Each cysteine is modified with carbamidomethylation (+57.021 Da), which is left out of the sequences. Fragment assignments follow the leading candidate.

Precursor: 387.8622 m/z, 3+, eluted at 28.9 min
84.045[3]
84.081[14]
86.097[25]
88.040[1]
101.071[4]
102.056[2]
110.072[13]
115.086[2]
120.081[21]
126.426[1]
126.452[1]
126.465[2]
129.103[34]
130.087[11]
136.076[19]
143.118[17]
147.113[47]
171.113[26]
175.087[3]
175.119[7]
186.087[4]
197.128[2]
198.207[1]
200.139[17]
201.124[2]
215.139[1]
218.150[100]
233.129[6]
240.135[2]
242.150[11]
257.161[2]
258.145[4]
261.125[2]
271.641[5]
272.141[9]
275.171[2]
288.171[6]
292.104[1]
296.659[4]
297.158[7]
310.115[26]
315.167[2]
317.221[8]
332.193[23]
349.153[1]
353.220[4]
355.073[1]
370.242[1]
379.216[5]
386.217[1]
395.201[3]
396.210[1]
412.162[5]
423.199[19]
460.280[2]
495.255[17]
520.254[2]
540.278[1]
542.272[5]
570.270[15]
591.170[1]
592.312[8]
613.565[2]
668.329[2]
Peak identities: 147.113 is y1 +K; 275.171 is y2 +Q; 332.193 is y3 +G; 495.255 is y4 +Y; 592.312 is y5 +P; 296.659 is y5++; 310.115 is b3 +DGH; 423.199 is b4 +L; 570.270 is b5 +F; 129.103 is y1-H2O; 130.087 is y1-NH3; 257.161 is y2-H2O; 258.145 is y2-NH3; 315.167 is y3-NH3; 292.104 is b3-H2O; 88.040 is a1; 395.201 is a4; 542.272 is a5; 186.087 is GQ internal; 233.129 is PY-CO internal; 261.125 is PY internal; 349.153 is YGQ internal; 84.045 is Imm-Q-NH3; 84.081 is Imm-K-NH3; 86.097 is Imm-L/I; 101.071 is Imm-Q; 110.072 is Imm-H; 120.081 is Imm-F; 136.076 is Imm-Y
Best candidate: DGHLFPYGQK
Posterior probability: 0.99
Precursor error: +2.8 ppm; Protein's organism: Sordaria macrospora; Measured neutral mass: 1160.565 Da; Stretches of unproven order: D1-H3

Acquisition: Sample origin: Sordaria macrospora. The sample: strain: R19027 (wild type); genotype: wild type; genome: PRJNA391581; material: mycelium; time: 7 days; medium: BMM liquid medium; method: trypsin digestion, pH 8. Proteins were subjected to digestion with trypsin.